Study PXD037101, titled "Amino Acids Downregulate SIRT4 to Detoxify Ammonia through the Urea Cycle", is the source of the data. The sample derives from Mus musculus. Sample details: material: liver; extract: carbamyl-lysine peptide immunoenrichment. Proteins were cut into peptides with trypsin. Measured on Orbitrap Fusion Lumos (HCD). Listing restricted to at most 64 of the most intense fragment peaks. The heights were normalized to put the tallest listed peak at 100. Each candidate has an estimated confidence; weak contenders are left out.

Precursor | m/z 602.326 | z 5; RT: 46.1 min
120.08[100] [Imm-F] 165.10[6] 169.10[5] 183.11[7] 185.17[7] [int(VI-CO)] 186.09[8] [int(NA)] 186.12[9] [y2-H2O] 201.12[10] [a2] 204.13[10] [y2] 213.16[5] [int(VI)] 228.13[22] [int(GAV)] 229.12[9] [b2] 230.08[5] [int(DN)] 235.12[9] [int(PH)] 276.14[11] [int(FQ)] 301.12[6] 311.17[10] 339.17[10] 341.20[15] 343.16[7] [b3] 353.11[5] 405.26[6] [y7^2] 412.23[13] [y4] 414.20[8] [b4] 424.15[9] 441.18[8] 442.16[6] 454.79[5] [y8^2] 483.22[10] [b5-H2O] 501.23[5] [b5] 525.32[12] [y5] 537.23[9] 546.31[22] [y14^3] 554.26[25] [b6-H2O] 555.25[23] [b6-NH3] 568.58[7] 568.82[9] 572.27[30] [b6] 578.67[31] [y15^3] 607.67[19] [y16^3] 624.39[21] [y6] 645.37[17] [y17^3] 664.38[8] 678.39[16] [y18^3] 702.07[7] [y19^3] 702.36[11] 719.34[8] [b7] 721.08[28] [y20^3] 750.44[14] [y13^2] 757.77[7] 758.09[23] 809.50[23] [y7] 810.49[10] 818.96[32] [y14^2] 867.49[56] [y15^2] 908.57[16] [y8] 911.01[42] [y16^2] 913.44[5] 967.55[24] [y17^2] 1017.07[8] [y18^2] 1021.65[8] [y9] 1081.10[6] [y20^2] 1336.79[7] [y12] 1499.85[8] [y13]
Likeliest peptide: LDNASAFQGAVISPHYDSLLVK[+57.0215]VIAHGK (prob. 0.75); or none of these (prob. 0.25)
Observed mass: 3006.594 Da